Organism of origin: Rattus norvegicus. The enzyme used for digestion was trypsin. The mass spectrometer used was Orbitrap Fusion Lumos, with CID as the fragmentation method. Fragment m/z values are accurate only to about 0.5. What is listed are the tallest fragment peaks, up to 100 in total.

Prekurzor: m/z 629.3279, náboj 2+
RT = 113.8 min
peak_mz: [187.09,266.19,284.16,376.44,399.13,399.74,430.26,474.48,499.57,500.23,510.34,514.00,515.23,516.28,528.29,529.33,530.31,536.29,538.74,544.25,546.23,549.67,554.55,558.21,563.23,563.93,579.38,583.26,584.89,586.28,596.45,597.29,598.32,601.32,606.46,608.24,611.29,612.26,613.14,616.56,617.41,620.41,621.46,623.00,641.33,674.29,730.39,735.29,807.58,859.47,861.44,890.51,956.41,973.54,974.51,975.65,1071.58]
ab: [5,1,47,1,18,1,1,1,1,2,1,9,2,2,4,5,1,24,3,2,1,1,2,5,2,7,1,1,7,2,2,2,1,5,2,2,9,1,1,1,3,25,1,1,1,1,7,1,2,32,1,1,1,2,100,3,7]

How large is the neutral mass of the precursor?
1256.641 Da, the result of (m/z minus 1.00728) times 2.

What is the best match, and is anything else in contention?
{"(tmt)-STQALEDPPA": 0.99}

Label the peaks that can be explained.
- 187.09: y2
- 284.16: y3
- 399.13: y4
- 617.41: b4
- 730.39: b5
- 859.47: b6
- 974.51: b7
- 1071.58: b8
- 529.33: b3-NH3
- 620.41: prec-H2O++
- 530.31: b3-NH3 isotope
- 975.65: b7 isotope

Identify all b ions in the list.
b4, b5, b6, b7 and b8.

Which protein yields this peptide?
Glucokinase regulatory protein (Gckr, Q07071), residues 613 to 622.

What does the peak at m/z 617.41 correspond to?
m/z 617.41 is identified as b4, representing the first 4 residues (STQA), charge 1+.